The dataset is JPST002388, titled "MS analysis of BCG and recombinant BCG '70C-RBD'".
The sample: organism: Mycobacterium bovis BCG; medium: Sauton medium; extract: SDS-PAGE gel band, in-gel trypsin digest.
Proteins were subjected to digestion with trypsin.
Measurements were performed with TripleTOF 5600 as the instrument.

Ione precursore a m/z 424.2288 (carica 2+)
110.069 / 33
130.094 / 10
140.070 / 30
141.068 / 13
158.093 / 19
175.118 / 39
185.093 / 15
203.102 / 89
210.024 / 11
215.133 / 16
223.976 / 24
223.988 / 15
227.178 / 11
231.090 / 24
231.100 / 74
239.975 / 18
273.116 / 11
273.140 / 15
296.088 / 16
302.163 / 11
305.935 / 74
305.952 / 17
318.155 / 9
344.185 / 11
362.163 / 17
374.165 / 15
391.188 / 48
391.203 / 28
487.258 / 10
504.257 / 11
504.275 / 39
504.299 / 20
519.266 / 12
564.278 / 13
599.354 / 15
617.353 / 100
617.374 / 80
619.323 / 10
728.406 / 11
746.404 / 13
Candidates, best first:
#1 TELITDR, probability 98%
Mods: none; Theoretical neutral mass: 846.4447 Da; Intensity explained: 47%; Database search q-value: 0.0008; Precursor neutral mass: 846.443 Da
Peak identities: 175.118: y1; 391.188: y3; 504.275: y4; 617.353: y5; 746.404: y6; 231.100: b2; 344.185: b3; 158.093: y1-NH3; 273.116: y2-NH3; 374.165: y3-NH3; 487.258: y4-NH3; 599.354: y5-H2O; 728.406: y6-H2O; 203.102: a2